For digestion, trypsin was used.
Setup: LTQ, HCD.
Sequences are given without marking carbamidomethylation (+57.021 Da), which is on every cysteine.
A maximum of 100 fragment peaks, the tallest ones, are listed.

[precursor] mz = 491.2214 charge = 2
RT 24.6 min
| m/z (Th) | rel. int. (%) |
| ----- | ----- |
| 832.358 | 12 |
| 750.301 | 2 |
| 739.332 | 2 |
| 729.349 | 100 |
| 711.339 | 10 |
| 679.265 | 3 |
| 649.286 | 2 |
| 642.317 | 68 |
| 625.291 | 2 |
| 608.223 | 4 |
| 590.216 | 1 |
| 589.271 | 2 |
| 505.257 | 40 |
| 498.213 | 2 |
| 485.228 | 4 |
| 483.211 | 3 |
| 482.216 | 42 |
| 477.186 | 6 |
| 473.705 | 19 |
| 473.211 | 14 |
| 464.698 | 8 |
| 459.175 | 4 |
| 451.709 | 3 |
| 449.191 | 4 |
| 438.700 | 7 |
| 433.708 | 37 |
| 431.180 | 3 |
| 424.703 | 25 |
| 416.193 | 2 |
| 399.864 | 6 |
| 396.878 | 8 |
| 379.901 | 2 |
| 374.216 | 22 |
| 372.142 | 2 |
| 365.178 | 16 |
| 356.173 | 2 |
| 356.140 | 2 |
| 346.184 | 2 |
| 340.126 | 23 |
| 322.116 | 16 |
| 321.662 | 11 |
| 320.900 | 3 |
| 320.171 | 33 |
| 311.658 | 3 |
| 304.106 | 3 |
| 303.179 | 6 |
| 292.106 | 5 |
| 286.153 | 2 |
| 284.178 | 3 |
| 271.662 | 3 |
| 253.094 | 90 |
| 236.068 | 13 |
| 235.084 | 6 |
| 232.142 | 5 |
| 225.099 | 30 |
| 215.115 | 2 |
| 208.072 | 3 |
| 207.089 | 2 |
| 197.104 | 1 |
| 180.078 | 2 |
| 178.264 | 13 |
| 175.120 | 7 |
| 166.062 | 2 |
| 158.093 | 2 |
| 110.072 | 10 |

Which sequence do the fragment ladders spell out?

Precursor (2+) at m/z 491.2214: neutral mass 980.428 Da.

With water plus a proton (19.018) as the starting point, the y ladder from the C-terminus reads:
y1 175.120: +156.102 = R
y2 232.142: +57.022 = G
y3 303.179: +71.037 = A
y4 374.216: +71.037 = A
y5 505.257: +131.041 = M
y6 642.317: +137.060 = H
y7 729.349: +87.032 = S
Interval from the last y ion to the full peptide (MH+): 252.09 = a gap that could be D + H

b series | from N-terminus | start H+ (1.007):
b2 253.094: +252.087 = a gap that could be D + H
b3 340.126: +87.032 = S
b4 477.186: +137.060 = H
b5 608.223: +131.037 = M
b6 679.265: +71.042 = A
b7 750.301: +71.036 = A
Taking water and the last b ion from MH+ leaves 213.12 = a gap that could be G + R, or N + V

Together the steps give [gap 252.087]SHMAAGR, with each open stretch written as its mass.

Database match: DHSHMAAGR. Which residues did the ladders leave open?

252.087 Da is DH, whose residues add up to 252.086.
Its calculated mass is 980.425 Da, and the precursor gives 980.428.

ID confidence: confident, 99%
Interpreted peaks:
110.072,immonium H
158.093,y1-17
175.120,y1
215.115,y2-17
225.099,a2
232.142,y2
235.084,b2-18
253.094,b2
286.153,y3-17
303.179,y3
321.662,y6^2
322.116,b3-18
340.126,b3
356.140,int. SHM
356.173,y7-18^2
365.178,y7^2
374.216,y4
424.703,y8-18^2
433.708,y8^2
449.191,a4
459.175,b4-18
477.186,b4
482.216,parent-18^2
505.257,y5
590.216,b5-18
608.223,b5
625.291,y6-17
642.317,y6
679.265,b6
711.339,y7-18
729.349,y7
750.301,b7